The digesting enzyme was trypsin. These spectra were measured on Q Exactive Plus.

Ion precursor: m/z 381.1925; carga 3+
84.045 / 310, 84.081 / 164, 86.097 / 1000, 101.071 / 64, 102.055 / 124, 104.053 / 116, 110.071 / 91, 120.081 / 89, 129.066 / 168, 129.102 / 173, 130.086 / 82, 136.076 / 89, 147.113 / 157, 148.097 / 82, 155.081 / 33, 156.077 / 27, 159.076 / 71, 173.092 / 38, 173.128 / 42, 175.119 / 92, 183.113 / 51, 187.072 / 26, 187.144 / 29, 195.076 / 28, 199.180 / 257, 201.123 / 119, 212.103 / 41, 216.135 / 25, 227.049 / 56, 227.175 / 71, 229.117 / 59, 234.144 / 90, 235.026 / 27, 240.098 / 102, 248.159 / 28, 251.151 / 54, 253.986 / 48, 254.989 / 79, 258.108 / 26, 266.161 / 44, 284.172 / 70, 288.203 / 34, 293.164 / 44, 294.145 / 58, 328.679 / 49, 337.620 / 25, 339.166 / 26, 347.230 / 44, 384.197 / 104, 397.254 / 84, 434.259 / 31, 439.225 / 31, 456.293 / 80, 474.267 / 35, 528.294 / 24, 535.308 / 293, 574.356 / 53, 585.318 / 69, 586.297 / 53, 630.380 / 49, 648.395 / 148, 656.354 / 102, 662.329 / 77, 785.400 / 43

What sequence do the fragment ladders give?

For the precursor at m/z 381.1925 in charge state 3+, the neutral mass is 1140.556 Da.

Start at 19.018 (water plus a proton) and follow the y series from the C-terminus:
y1 147.113: +128.095 = K
y2 284.172: +137.059 = H
y3 397.254: +113.082 = L/I
y4 528.294: +131.040 = M
y5 585.318: +57.024 = G
y6 656.354: +71.036 = A
y7 785.400: +129.046 = E
What is left from the last y ion to MH+: 356.16 = an open gap

From these steps alone: {356.16}EAGMLHK. Leu and Ile weigh the same, so both are written L.

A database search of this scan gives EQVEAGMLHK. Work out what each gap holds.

EQV accounts for the 356.16 gap (calc. 356.170).
Total: 1140.560 Da calculated, 1140.556 Da from the precursor.

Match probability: 99%
Peak identities: 147.11 [y1+] | 284.17 [y2+] | 397.25 [y3+] | 528.29 [y4+] | 585.32 [y5+] | 293.16 [y5++] | 656.35 [y6+] | 328.68 [y6++] | 785.40 [y7+] | 258.11 [b2+] | 129.10 [y1-H2O+] | 130.09 [y1-NH3+] | 266.16 [y2-H2O+] | 384.20 [y7-H2O++] | 240.10 [b2-H2O+] | 339.17 [b3-H2O+] | 102.06 [a1+] | 84.05 [imm E-H2O] | 84.08 [imm K-NH3] | 86.10 [imm L/I] | 101.07 [imm Q] | 104.05 [imm M] | 110.07 [imm H]